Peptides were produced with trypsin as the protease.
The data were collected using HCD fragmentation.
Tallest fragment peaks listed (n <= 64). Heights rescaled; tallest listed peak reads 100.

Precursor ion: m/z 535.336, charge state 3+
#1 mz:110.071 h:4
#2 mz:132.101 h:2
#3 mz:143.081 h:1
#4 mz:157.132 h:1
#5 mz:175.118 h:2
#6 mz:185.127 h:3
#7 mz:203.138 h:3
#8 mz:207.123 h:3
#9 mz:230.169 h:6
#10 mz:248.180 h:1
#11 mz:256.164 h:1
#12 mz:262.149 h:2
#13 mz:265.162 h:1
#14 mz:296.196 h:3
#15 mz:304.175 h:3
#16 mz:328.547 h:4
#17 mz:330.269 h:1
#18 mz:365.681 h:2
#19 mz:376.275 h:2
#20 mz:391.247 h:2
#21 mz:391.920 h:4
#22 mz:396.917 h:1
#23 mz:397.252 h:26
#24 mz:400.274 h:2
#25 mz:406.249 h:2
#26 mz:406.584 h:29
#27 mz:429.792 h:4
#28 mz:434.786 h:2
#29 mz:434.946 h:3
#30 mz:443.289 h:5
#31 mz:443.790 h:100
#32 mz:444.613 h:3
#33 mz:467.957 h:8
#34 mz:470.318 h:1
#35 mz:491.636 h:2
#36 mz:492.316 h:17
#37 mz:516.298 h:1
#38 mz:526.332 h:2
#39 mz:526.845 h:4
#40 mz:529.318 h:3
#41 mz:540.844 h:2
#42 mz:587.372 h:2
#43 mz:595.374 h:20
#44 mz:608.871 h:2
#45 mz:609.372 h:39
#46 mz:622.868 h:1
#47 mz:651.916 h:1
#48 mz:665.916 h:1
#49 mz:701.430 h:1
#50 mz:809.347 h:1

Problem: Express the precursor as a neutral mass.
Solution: First m/z − 1.00728, then × 3: 1602.986 Da.

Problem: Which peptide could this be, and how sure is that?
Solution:
- [+229.1629]-GLEK[+229.1629]PPHLAAL (prob. 0.99)

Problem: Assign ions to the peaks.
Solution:
immonium H 110.071
y1 132.101
int AA 143.081
y2-H2O 185.127
y2 203.138
tag ion 230.169
y3-H2O 256.164
b2 400.274
b4-H2O++ 434.786
b4++ 443.790
b5++ 492.316
b3 529.318
b6++ 540.844
b7++ 609.372
b8++ 665.916
b9++ 701.430

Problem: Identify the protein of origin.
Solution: N-acylneuraminate cytidylyltransferase (Cmas, Q99KK2, Mus musculus), residues 36 to 46.

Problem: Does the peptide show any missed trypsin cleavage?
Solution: None present.

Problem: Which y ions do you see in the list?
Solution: y1 and y2.